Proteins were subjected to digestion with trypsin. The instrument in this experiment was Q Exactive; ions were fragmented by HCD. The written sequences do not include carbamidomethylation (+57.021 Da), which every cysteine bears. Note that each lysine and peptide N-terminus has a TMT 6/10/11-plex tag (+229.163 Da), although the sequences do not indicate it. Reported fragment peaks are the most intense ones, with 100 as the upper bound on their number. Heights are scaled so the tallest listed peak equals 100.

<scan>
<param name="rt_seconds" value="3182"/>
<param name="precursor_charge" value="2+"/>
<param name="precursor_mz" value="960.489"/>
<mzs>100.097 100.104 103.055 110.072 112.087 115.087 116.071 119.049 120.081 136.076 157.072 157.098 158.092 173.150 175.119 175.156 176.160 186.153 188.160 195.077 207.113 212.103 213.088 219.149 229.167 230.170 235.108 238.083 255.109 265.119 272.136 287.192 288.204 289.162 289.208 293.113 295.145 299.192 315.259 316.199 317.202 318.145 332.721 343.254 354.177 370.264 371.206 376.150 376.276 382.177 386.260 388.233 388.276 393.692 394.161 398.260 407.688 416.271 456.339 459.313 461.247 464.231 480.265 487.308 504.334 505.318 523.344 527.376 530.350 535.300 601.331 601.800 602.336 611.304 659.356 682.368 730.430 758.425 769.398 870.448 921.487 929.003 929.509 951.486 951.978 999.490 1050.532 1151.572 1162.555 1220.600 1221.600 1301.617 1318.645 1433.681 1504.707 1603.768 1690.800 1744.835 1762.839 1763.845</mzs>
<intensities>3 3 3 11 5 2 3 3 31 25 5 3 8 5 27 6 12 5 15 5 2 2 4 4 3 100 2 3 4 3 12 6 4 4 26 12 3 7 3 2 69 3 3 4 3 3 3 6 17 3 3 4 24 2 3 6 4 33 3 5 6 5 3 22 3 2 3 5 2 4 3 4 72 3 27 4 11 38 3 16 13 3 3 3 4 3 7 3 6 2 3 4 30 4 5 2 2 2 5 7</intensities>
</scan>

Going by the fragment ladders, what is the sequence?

Precursor neutral mass is 1918.963 Da (m/z 960.489, charge state 2+).

For the y series, read from the C-terminus and start from water plus a proton (19.018):
y1 175.119: +156.101 = R
y2 289.162: +114.043 = N
y3 388.233: +99.071 = V
y4 535.300: +147.067 = F
y5 682.368: +147.068 = F
y6 769.398: +87.030 = S
y7 870.448: +101.050 = T
y8 999.490: +129.042 = E
y9 1162.555: +163.065 = Y
y? 1318.645: +156.090 = a gap that may be R, or G + V (this step gives no order)
y? 1433.681: +115.036 = D
y? 1504.707: +71.026 = A
y? 1603.768: +99.061 = V
MH+ minus the last y ion: 316.20 = S with the terminal +229.16

Reading from the N-terminal end, the b series starts at a proton (1.007):
b1 317.202: +316.195 = S with the terminal +229.16
b2 416.271: +99.069 = V
b3 487.308: +71.037 = A
b4 602.336: +115.028 = D
b5 659.356: +57.020 = G
b6 758.425: +99.069 = V
b7 921.487: +163.062 = Y
b8 1050.532: +129.045 = E
b9 1151.572: +101.040 = T

Sequence matched: SVADGVYETSFFVNR (theoretical mass 1918.963 Da).

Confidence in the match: very high, 99%
Matched peaks:
- 112.087: immonium R-NH3
- 120.081: immonium F
- 136.076: immonium Y
- 157.098: int GV
- 158.092: y1-NH3+
- 175.119: y1+
- 207.113: int SF-CO
- 230.170: cleaved tag
- 235.108: int SF
- 265.119: int YE-CO
- 272.136: y2-NH3+
- 289.162: y2+
- 289.208: a1+
- 293.113: int YE
- 295.145: int FF
- 317.202: b1+
- 371.206: y3-NH3+
- 376.150: int YET-H2O
- 382.177: int SFF
- 388.233: y3+
- 388.276: a2+
- 394.161: int YET
- 398.260: b2-H2O+
- 416.271: b2+
- 459.313: a3+
- 487.308: b3+
- 535.300: y4+
- 602.336: b4+
- 659.356: b5+
- 682.368: y5+
- 730.430: a6+
- 758.425: b6+
- 769.398: y6+
- 870.448: y7+
- 921.487: b7+
- 951.486: precursor-H2O++
- 951.978: precursor-NH3++
- 999.490: y8+
- 1050.532: b8+
- 1151.572: b9+
- 1162.555: y9+
- 1220.600: b10-H2O+
- 1221.600: b10-H2O+ iso1
- 1301.617: y11-NH3+
- 1318.645: y11+
- 1433.681: y12+
- 1504.707: y13+
- 1603.768: y14+